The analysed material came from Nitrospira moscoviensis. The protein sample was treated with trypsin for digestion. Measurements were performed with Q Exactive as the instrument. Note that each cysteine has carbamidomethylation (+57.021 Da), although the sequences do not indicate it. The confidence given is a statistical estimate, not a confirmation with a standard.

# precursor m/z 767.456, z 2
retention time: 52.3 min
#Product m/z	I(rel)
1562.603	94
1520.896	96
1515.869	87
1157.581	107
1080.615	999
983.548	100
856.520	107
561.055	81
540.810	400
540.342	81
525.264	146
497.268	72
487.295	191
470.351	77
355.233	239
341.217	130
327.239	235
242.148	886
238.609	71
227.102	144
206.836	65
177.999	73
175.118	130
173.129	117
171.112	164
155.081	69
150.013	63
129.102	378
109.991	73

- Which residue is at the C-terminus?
  R = arginine.

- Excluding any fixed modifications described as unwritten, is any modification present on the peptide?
  No, there is none to report.

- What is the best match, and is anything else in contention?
  GLALVPGPVKDQALR
Reliability: 0.99

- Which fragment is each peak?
  y1 175.118; y4 487.295; y10 1080.615; y10(2+) 540.810; b2 171.112; b3 242.148; b4 355.233; a4 327.239; int PG 155.081

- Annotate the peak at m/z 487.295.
  The identity of the m/z 487.295 peak is y4: the last 4 residues (QALR), charge 1+.

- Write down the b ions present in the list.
  b2, b3 and b4.